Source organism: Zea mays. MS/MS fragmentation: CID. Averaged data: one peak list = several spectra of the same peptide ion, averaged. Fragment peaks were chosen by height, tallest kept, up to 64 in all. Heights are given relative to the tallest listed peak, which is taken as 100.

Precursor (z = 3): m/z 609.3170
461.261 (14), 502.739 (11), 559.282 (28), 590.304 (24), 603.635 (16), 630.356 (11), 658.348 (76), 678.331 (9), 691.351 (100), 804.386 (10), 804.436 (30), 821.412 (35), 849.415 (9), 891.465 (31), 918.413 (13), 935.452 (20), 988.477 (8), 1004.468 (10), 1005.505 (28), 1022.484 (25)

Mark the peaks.
461.261 -> y4; 590.304 -> y5 +E; 691.351 -> y6 +T; 804.436 -> y7 +L; 891.465 -> y8 +S; 1005.505 -> y9 +N; 849.415 -> y15(2+); 559.282 -> b5; 658.348 -> b6 +V; 821.412 -> b7 +Y; 935.452 -> b8 +N; 1022.484 -> b9 +S; 988.477 -> y9-17; 804.386 -> b7-17; 1004.468 -> b9-18; 502.739 -> b9-18(2+); 630.356 -> a6; 603.635 -> p-17(3+)

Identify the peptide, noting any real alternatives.
KGMLEVYNSLTEEGKK
ID confidence: confident, 99%

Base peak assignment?
m/z 691.351 represents y6, namely the last 6 residues (TEEGKK), charge 1+.

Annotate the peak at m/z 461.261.
The m/z 461.261 peak is y4, meaning the last 4 residues (EGKK), charge 1+.